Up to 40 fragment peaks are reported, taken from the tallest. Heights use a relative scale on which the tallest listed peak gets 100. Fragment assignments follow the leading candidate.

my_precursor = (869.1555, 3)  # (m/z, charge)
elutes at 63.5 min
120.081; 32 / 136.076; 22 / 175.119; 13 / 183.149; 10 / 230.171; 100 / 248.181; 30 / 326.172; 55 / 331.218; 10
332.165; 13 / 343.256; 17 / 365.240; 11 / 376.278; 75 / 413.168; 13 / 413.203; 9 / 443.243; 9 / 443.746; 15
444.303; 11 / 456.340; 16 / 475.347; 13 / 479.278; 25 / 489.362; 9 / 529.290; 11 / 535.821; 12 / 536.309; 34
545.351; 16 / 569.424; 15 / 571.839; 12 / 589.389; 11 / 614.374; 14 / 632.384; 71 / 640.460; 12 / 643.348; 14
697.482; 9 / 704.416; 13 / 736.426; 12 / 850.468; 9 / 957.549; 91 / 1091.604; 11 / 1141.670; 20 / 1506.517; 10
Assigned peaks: y1 +K[TMT6plex] = 376.278, y2 +C[Carbamidomethyl] = 536.309, y4 +SL = 736.426, y5 +N = 850.468, b1 +[TMT6plex]-T = 331.218, b2 +L = 444.303, b3 +T = 545.351, b4 +S = 632.384, b7 +PLD = 957.549, b9 +LA = 1141.670, b4-H2O = 614.374, int. PLD = 326.172, int. SPLD = 413.203, tag ion = 230.171
Possible peptides:
1. [TMT6plex]-TLTSPLDLAVALETTNSLC[Carbamidomethyl]K[TMT6plex], probability 99%
Mods: a TMT 6/10/11-plex tag on the N-terminus, carbamidomethylation on C19 and a TMT 6/10/11-plex tag on K20
Chemical formula: C108[13C]8H199N25[15N]2O37S
Monoisotopic mass: 2604.4450 Da
Error: -0.1 ppm
Explained intensity: 58%
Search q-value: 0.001
From protein: Splicing factor, arginine/serine-rich 14 (Predicted) (Sugp2, A6KA71)
Residues: 448-467
Organism: Rattus norvegicus
Measured neutral mass: 2604.445 Da

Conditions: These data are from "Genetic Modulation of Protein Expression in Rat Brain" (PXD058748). The sample was obtained from Rattus norvegicus. Experimental condition: material: whole brain. enzyme=trypsin. Instrument: Orbitrap Fusion, HCD.